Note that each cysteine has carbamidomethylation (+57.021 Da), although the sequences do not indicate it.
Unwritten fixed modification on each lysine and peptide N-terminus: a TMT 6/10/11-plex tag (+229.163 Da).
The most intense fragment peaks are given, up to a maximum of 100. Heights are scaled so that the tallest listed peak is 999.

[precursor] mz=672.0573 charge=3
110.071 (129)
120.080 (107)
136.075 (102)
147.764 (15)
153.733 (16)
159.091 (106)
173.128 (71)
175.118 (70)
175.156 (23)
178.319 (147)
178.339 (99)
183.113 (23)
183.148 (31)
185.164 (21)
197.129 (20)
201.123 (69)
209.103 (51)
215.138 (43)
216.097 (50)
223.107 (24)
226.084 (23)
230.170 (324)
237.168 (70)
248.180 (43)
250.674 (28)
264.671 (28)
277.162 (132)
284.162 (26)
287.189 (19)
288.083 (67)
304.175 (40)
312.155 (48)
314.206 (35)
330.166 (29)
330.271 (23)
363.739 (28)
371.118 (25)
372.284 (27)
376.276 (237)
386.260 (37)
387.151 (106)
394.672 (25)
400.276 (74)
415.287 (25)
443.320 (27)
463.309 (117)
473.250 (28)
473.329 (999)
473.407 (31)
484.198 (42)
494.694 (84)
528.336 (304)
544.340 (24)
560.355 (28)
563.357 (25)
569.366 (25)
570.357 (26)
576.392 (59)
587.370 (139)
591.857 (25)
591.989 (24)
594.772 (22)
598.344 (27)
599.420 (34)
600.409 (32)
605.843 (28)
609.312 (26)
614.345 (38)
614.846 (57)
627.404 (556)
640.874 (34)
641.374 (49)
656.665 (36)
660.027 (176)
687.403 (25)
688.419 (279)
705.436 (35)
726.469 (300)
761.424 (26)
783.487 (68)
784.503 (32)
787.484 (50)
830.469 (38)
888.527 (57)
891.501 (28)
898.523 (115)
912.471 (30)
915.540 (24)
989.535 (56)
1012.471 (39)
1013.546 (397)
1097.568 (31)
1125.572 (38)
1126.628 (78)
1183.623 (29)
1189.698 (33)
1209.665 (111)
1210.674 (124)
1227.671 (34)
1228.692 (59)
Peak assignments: 376.276: y1+ +K | 473.329: y2+ +P | 237.168: y2++ | 587.370: y3+ +N | 688.419: y4+ +T | 787.484: y5+ +V | 888.527: y6+ +T | 287.189: b1+ +G | 400.276: b2+ +I | 528.336: b3+ +Q | 627.404: b4+ +V | 726.469: b5+ +V | 783.487: b6+ +G | 898.523: b7+ +D | 1013.546: b8+ +D | 1126.628: b9+ +L | 1227.671: b10+ +T | 1209.665: b10-H2O+ | 1210.674: b10-NH3+ | 372.284: a2+ | 173.128: int TV-CO | 183.113: int TV-H2O | 197.129: int LT-H2O | 201.123: int TV | 215.138: int LT | 216.097: int TN | 288.083: int GDD | 312.155: int DLT-H2O | 314.206: int LTV | 330.166: int DLT | 387.151: int VGDD | 230.170: tag ion
Assignment: GIQVVGDDLTVTNPK
Probability: 0.99
Mass error: -0.6 ppm
Matched intensity: 62%
Measured neutral mass: 2013.150 Da
Termini: one end was not made by the enzyme

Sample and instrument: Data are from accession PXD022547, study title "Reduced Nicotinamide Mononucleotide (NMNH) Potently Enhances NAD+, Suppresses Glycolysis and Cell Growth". This one is from Homo sapiens. The peptides result from digestion with trypsin. Fragmentation by HCD; spectra measured on Orbitrap Fusion Lumos.